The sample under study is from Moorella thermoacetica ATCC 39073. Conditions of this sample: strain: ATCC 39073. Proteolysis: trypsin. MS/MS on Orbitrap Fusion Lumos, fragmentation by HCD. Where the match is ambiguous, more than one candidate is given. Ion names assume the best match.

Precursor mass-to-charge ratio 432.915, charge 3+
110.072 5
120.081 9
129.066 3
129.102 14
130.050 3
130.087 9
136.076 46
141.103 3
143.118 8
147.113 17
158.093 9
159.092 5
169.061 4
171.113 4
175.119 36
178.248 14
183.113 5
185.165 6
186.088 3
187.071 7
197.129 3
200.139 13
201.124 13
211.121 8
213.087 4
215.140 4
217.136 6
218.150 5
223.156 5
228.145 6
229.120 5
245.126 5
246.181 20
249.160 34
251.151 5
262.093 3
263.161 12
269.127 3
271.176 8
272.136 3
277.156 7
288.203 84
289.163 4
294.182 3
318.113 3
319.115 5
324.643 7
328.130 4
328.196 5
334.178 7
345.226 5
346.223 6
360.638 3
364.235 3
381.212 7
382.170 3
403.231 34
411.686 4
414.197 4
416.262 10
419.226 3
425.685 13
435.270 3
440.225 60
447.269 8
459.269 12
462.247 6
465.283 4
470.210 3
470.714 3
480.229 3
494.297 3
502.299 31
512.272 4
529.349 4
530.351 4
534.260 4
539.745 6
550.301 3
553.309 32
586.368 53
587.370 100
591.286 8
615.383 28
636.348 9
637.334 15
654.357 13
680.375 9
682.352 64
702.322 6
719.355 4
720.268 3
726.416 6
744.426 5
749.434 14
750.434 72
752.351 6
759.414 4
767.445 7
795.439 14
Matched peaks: 175.12 -> y1, 288.20 -> y2, 403.23 -> y3, 502.30 -> y4, 615.38 -> y5, 744.43 -> y6, 228.15 -> b2, 440.23 -> b4, 553.31 -> b5, 277.16 -> b5^2, 682.35 -> b6, 795.44 -> b7, 158.09 -> y1-NH3, 271.18 -> y2-NH3, 726.42 -> y6-H2O, 211.12 -> b2-NH3, 654.36 -> a6, 767.45 -> a7
Possible identities: {"ARPDLELVDLR": "confident, 99%"}
Mods: none
Calculated monoisotopic mass: 1295.7197 Da
Intensity explained: 37%
Bond coverage: 8 of 10
Observed mass: 1295.723 Da
Specificity: one end was not made by the enzyme
Order not fixed by the main ion series: A1-R2, P3-D4